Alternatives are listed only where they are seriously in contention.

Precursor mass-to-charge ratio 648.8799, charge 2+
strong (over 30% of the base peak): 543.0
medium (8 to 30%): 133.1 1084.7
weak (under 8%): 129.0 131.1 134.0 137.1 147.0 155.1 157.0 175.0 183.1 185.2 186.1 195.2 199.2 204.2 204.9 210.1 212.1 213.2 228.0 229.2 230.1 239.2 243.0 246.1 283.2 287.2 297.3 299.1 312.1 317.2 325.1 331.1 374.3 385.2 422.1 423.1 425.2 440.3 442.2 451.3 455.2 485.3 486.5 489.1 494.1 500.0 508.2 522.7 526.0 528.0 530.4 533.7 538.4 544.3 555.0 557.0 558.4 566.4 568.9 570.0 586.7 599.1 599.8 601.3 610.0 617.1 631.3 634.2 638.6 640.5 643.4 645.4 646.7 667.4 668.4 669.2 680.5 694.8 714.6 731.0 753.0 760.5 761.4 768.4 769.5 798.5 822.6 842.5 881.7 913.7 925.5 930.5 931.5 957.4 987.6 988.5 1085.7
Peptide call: VLPGGIDTQVIGK - near certain
Chemical formula: C58H101N15O18; Error: +0.3 ppm; Share of listed intensity explained: 53%; Bonds covered: 9 of 12; Source protein: Uncharacterized protein (Ccel_0895, B8I8N4); Neutral mass: 1295.745 Da
Fragment assignments: 129.0 [y1-H2O]; 147.0 [y1]; 185.2 [a2]; 204.2 [y2]; 213.2 [b2]; 299.1 [y3-H2O]; 317.2 [y3]; 543.0 [y11^2+]; 544.3 [y5]; 645.4 [y6]; 760.5 [y7]; 761.4 [y7 iso1]; 930.5 [y9]; 931.5 [y9 iso1]; 987.6 [y10]; 988.5 [y10 iso1]; 1084.7 [y11]; 1085.7 [y11 iso1]

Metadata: Sample details: organism: Ruminiclostridium cellulolyticum + Desulfovibrio vulgaris + Methanospirillum hungatei + Methanosaeta concilii; strain: H10 + Hildenborough + JF-1 + GP6; material: cells (quad-culture cell pellet); medium: modified VM medium with 10 g/L cellulose. Proteins were subjected to digestion with trypsin. Spectra were acquired by HCD fragmentation; the instrument was LTQ Orbitrap Elite. Fragment masses are of low resolution, good to about 0.5 m/z.